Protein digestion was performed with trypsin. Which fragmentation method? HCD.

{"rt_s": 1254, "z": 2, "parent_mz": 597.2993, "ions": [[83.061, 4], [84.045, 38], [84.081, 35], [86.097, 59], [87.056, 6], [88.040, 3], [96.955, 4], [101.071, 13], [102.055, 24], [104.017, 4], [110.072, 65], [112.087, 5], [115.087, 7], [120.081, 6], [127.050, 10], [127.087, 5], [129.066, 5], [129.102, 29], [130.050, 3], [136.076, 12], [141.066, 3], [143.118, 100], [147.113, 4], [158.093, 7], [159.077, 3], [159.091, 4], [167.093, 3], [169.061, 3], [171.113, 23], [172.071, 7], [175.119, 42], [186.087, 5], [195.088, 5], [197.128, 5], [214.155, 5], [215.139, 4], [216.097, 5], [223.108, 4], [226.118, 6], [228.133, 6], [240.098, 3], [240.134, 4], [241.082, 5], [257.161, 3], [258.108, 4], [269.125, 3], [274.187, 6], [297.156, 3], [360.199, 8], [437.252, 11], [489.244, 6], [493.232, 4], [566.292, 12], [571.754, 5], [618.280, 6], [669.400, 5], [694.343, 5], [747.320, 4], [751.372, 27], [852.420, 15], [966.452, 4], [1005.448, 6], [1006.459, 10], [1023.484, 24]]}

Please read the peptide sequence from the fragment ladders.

Neutral mass 1192.584 Da (precursor m/z 597.2993, 2+).

y ladder (C-terminus first), start = water + proton (19.018):
y1 175.119: +156.101 = R
y2 274.187: +99.068 = V
y3 437.252: +163.065 = Y
y4 566.292: +129.040 = E
y6 751.372: +185.080 = a gap that may be A + N, or G + Q (this step gives no order)
y7 852.420: +101.048 = T
y9 1023.484: +171.064 = a gap that may be G + N (this step gives no order)
Delta (MH+ - last y): 170.11 = a gap that may be A + V, or G + L/I (this step gives no order)

Beginning at a proton (1.007), read the b ions from the N-terminus:
b2 171.113: +170.106 = a gap that may be A + V, or G + L/I (this step gives no order)
b3 228.133: +57.020 = G

Joining the ladders at b 228.133 and y 852.420: 114.05 = N

Reading, N- to C-terminus: [gap 170.106]GNT[gap 185.080]EYVR (unresolved stretches are given as masses).

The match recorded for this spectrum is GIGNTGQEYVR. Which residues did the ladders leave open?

GI weighs 170.106, for the gap of 170.106.
GQ weighs 185.080, for the gap of 185.080.
The whole peptide comes to 1192.584 Da, against 1192.584 measured.

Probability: 0.99
Ion assignments:
ion	m/z
E-H2O immonium	84.045
L/I immonium	86.097
N immonium	87.056
Q immonium	101.071
E immonium	102.055
R-NH3 immonium	112.087
Y immonium	136.076
int. TG-H2O	141.066
a2	143.118
y1-NH3	158.093
int. TG	159.077
b2	171.113
int. GN	172.071
y1	175.119
int. GQ	186.087
int. NT	216.097
b3	228.133
int. QE-H2O	240.098
y2-NH3	257.161
int. QE	258.108
y2	274.187
y3	437.252
y4	566.292
y6	751.372
y7	852.420
y9-NH3	1006.459
y9	1023.484
Probable co-eluting peptide: HGEWRPSYEKEEDEEEGQR [z=4] - b2 195.088, y3 360.199, y4 489.244, y5 618.280, y6 747.320